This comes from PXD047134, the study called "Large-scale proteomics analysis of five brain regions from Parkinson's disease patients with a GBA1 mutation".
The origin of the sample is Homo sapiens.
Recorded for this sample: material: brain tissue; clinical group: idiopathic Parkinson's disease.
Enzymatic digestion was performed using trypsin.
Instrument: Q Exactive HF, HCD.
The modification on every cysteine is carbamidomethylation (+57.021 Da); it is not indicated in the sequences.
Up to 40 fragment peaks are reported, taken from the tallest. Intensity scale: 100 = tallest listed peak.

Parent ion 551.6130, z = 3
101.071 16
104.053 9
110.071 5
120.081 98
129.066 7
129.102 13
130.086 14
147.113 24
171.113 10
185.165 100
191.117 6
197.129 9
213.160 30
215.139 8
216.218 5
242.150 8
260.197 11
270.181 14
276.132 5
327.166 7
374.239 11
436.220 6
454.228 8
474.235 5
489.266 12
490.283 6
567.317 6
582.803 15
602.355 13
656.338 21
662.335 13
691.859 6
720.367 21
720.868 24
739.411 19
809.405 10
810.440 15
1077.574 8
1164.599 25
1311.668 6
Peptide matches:
1. EIQTLMQFGDTEIK (90%)
PTMs: none
Mass error: +2.7 ppm
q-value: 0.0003
Species: Homo sapiens
Marked peaks: {"101.071": "immonium Q", "104.053": "immonium M", "120.081": "immonium F", "129.102": "y1-H2O", "130.086": "y1-NH3", "147.113": "y1", "215.139": "a2", "260.197": "y2", "454.228": "b4-H2O", "474.235": "QTLM internal", "490.283": "y4", "567.317": "b5-H2O", "662.335": "y6", "809.405": "y7"}